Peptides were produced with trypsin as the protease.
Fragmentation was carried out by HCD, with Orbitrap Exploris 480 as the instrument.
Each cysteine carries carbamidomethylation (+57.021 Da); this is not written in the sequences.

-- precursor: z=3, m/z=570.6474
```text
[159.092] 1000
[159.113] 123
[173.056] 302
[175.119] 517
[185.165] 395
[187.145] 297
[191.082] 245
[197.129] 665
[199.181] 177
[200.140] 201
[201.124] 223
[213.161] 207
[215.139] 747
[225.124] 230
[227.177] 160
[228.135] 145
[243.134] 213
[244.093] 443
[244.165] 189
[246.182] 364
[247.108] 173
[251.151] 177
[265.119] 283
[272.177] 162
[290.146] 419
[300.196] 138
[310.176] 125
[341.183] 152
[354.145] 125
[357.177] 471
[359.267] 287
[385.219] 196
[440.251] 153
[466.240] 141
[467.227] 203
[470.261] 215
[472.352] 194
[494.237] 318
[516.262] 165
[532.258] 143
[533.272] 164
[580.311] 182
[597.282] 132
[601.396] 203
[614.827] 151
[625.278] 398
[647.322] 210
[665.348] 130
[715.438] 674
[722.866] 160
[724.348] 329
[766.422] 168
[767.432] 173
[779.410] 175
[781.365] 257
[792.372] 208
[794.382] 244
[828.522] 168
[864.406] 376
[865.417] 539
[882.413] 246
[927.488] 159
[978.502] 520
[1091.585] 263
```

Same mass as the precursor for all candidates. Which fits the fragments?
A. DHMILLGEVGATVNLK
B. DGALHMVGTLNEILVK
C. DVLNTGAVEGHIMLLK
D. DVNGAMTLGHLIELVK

Chosen: B (DGALHMVGTLNEILVK). b and y ions matched: 1 for A, 14 for B, 1 for C and 3 for D.

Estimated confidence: 0.99
Annotated peaks: 715.438 (y6); 357.177 (b4); 244.093 (b3); 625.278 (b6); 864.406 (b9-H2O); 246.182 (y2); 724.348 (b7); 494.237 (b5); 173.056 (b2); 359.267 (y3); 781.365 (b8); 882.413 (b9); 470.261 (int. LNEI); 601.396 (y5); 472.352 (y4); 828.522 (y7); 466.240 (a5); 597.282 (a6)